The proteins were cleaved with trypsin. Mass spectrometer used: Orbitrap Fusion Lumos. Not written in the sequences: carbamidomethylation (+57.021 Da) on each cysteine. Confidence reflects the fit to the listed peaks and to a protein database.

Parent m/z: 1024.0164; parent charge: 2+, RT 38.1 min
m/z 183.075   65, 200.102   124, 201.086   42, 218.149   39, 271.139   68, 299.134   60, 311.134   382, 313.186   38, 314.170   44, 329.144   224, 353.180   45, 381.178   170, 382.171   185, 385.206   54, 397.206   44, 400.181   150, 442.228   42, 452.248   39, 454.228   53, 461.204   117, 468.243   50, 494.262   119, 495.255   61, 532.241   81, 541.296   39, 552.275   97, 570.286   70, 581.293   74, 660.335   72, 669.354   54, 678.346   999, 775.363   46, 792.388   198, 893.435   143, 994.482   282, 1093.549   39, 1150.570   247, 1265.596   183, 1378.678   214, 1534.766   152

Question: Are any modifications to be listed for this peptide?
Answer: Yes - dioxidation on M18.

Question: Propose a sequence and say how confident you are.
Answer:
1. EAQALGVLDGVTTNPSLM[Dioxidation]AK	90%

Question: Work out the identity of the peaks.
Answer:
218.149 y2
381.178 y3
494.262 y4
581.293 y5
678.346 y6
792.388 y7
893.435 y8
994.482 y9
1093.549 y10
1150.570 y11
1265.596 y12
1378.678 y13
1534.766 y15
201.086 b2
329.144 b3
400.181 b4
570.286 b6
669.354 b7
660.335 y6-H2O
775.363 y7-NH3
183.075 b2-H2O
311.134 b3-H2O
382.171 b4-H2O
495.255 b5-H2O
552.275 b6-H2O
200.102 internal-AQ
271.139 internal-AQA
299.134 internal-NPS
313.186 internal-QAL
385.206 internal-GVLD
461.204 internal-PSLM[Dioxidation]
532.241 internal-PSLM[Dioxidation]A

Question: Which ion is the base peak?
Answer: Peak at m/z 678.346, assigned y6: the last 6 residues (PSLMAK), charge 1+.

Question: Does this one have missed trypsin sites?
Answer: Missed cleavages: none.

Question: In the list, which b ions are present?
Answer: b2, b3, b4, b6 and b7.

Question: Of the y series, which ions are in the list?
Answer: y2, y3, y4, y5, y6, y7, y8, y9, y10, y11, y12, y13 and y15.